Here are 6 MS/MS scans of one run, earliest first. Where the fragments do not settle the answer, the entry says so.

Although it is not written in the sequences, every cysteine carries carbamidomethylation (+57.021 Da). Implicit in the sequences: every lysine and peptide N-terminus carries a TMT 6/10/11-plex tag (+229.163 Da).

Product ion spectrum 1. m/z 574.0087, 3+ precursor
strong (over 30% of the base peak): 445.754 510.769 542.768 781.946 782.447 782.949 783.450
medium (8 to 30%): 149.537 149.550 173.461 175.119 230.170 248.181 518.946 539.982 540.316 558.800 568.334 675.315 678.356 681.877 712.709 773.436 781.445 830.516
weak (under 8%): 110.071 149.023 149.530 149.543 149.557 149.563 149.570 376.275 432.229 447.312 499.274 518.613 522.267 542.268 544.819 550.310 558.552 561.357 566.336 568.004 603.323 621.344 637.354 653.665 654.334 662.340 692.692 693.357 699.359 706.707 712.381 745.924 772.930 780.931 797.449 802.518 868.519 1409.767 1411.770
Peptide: NKEGLHNAK plus a sodium ion in place of a proton (+21.982 Da), site not determined, 0.40 / something else, 0.60
Peak annotations: imm H at 110.071, cleaved tag at 230.170, y1+ at 376.275, y2+ at 447.312, y3+ at 561.357, precursor-H2O+++ at 568.004, precursor-NH3+++ at 568.334, b7++ at 637.354, y6+ at 868.519

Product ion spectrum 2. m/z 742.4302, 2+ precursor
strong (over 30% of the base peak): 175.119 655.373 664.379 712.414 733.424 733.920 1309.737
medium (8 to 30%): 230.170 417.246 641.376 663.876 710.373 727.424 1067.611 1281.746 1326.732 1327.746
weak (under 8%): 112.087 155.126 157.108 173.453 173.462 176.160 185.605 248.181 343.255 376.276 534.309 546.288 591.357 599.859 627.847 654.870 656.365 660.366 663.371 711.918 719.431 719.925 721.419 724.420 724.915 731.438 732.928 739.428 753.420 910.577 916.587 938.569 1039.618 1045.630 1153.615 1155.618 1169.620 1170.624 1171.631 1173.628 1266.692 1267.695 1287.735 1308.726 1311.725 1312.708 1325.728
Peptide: LSKEEIER, carrying a sodium ion in place of a proton (+21.982 Da) at an undetermined site, 0.85 / something else, 0.15
Peak annotations: imm R-NH3 at 112.087, y1-H2O+ at 157.108, y1+ at 175.119, cleaved tag at 230.170, b1+ at 343.255, y3+ at 417.246, b5++ at 534.309, y4+ at 546.288, b7++ at 655.373, precursor-H2O++ at 733.424, precursor-NH3++ at 733.920, a4+ at 910.577, b4+ at 938.569, a5+ at 1039.618, b5+ at 1067.611, a7+ at 1281.746, b7+ at 1309.737

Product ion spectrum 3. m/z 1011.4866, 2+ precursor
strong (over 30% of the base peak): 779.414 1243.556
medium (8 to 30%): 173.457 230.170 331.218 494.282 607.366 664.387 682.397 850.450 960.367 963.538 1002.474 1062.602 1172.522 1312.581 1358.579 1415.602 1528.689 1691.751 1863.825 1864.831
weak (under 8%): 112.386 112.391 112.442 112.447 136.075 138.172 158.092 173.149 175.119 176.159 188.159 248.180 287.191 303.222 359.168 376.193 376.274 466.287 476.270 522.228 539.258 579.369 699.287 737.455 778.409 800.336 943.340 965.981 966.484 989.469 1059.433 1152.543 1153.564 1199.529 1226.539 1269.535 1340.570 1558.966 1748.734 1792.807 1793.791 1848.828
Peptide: TYLGN(deam)ALVCTCYGGSR, 0.99
Elemental formula: C83[13C]4H137N22[15N]O28S2
Error: +1.8 ppm
Peak annotations: imm Y at 136.075, y1-NH3+ at 158.092, y1+ at 175.119, cleaved tag at 230.170, a1+ at 303.222, b1+ at 331.218, y4-NH3+ at 359.168, y4+ at 376.193, a2+ at 466.287, b2-H2O+ at 476.270, b2+ at 494.282, y5-NH3+ at 522.228, y5+ at 539.258, a3+ at 579.369, b3+ at 607.366, b4+ at 664.387, y6+ at 699.287, b5+ at 779.414, y7+ at 800.336, b6+ at 850.450, y8-NH3+ at 943.340, y8+ at 960.367, b7+ at 963.538, precursor-H2O++ at 1002.474, y9+ at 1059.433, b8+ at 1062.602, y10+ at 1172.522, y11-NH3+ at 1226.539, y11+ at 1243.556, y12-H2O+ at 1340.570, y12+ at 1358.579, y13+ at 1415.602, y14+ at 1528.689, y15+ at 1691.751

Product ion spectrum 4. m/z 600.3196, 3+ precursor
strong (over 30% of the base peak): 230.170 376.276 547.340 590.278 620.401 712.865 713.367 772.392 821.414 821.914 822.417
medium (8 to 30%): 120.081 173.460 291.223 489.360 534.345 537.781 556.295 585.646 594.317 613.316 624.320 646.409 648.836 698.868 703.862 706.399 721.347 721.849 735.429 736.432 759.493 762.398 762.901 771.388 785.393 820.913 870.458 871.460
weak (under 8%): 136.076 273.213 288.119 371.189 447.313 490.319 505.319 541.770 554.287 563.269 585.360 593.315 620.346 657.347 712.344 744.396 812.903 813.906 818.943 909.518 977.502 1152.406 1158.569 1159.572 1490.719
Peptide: YSSGFVTADMIK plus a sodium ion in place of a proton (+21.982 Da), site not determined, 0.90
Peak annotations: imm F at 120.081, imm Y at 136.076, cleaved tag at 230.170, y1+ at 376.276, y2+ at 489.360, precursor-H2O+++ at 594.317, y3+ at 620.401, b4+ at 624.320, y11++ at 703.862, b5+ at 771.388, b6+ at 870.458

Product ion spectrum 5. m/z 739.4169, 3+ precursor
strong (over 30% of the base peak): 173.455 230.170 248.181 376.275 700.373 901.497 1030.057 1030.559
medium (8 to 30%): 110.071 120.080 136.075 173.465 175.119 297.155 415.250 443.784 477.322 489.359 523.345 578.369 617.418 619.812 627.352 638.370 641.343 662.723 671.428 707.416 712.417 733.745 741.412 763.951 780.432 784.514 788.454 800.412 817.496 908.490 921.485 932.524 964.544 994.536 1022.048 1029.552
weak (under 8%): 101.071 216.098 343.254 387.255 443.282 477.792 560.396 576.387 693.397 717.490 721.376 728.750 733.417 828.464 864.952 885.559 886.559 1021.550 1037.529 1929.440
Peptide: GQPEVPAQLLDAEGAIK + a sodium ion in place of a proton (+21.982 Da) (site open), 0.90
Peak annotations: imm Q at 101.071, cleaved tag at 230.170, int. PAQ at 297.155, y1+ at 376.275, a2+ at 387.255, b2+ at 415.250, y2+ at 489.359, y3+ at 560.396, y4+ at 617.418, b4+ at 641.343, precursor-H2O+++ at 733.417, precursor-NH3+++ at 733.745, y13++ at 788.454, y6+ at 817.496, y15++ at 901.497

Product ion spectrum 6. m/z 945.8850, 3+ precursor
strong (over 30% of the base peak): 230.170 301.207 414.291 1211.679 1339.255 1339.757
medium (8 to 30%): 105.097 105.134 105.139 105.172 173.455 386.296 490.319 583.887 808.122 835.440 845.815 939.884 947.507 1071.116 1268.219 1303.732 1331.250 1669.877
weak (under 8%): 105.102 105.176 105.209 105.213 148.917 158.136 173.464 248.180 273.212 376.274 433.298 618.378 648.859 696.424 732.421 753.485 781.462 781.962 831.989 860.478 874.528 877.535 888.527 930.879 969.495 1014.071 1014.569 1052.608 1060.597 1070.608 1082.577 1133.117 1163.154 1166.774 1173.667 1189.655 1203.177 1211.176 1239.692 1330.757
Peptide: ALPGQLKPFETLLSQNQGGK + a sodium ion in place of a proton (+21.982 Da) (site open), 0.90
Peak annotations: cleaved tag at 230.170, a1+ at 273.212, b1+ at 301.207, y1+ at 376.274, a2+ at 386.296, b2+ at 414.291, y2+ at 433.298, y3+ at 490.319, b7++ at 583.887, y4+ at 618.378, b5+ at 696.424, y5+ at 732.421, int. PGQLK at 753.485, b10++ at 781.462, b10++ M+1 at 781.962, y18+++ at 808.122, b11++ at 831.989, y13++ at 835.440, y19+++ at 845.815, y6+ at 860.478, b12++ at 888.527, precursor-H2O+++ at 939.884, y7+ at 947.507, y14++ at 1014.071, y14++ M+1 at 1014.569, b15++ at 1052.608, y8+ at 1060.597, y15++ at 1070.608, y15++ M+1 at 1071.116, y17++ at 1163.154, b7+ at 1166.774, y18++ at 1211.679, y19++ at 1268.219, y13+ at 1669.877

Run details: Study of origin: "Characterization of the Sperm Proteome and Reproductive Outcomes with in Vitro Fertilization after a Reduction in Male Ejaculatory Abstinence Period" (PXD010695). Sample from Homo sapiens. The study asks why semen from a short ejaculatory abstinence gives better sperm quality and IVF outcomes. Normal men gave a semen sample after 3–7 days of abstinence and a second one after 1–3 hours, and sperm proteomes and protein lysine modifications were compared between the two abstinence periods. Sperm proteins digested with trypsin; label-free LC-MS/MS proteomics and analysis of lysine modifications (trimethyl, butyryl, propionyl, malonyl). The peptides result from digestion with trypsin. These are HCD spectra acquired on Orbitrap Fusion.